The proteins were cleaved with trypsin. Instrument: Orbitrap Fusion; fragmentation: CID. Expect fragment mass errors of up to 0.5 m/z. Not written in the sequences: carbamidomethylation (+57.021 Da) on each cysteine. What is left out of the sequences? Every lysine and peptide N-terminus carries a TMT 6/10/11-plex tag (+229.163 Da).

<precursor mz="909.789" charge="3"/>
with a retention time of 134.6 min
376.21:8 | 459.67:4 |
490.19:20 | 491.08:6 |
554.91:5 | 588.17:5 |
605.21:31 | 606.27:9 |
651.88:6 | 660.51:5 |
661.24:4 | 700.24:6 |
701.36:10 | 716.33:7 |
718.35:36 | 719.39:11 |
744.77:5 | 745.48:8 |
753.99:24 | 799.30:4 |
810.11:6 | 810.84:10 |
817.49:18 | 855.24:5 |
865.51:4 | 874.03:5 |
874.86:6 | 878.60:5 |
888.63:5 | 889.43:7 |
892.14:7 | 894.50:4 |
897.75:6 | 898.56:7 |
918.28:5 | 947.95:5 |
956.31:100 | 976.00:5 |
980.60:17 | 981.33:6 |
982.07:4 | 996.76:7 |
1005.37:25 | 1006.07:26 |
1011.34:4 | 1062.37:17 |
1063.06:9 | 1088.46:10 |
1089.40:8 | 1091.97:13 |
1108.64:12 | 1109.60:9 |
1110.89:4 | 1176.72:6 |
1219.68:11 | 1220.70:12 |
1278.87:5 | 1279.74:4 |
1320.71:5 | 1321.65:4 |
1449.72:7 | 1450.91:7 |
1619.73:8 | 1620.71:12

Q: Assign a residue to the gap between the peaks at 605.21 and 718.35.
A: The match is leucine or isoleucine (L/I): gap 113.14, residue mass 113.08.

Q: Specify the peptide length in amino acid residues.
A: Its length is 21 residues.

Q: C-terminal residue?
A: Lysine (K).

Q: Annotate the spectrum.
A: 376.21 y1 +K, 490.19 y2 +N, 605.21 y3 +D, 718.35 y4 +I, 817.49 y5 +V, 980.60 y6 +Y, 1108.64 y7 +Q, 554.91 y7^2+, 918.28 b7, 1088.46 b9 +GL, 1219.68 b10 +M, 1449.72 b12 +TE, 753.99 b13^2+ +G, 1619.73 b14 +I, 810.84 b14^2+, 956.31 b16^2+ +QY, 1005.37 b17^2+ +V, 1176.72 b20^2+ +IDN, 701.36 y4-NH3, 982.07 y16-H2O^2+, 651.88 b11-H2O^2+, 716.33 b12-H2O^2+, 744.77 b13-H2O^2+, 865.51 b15-H2O^2+, 491.08 y2 iso1, 606.27 y3 iso1, 719.39 y4 iso1, 1089.40 b9 iso1, 1109.60 y7 iso1, 1450.91 b12 iso1

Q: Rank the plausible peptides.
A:
* GNEGCNGGLMTEGIQYVIDNK, confident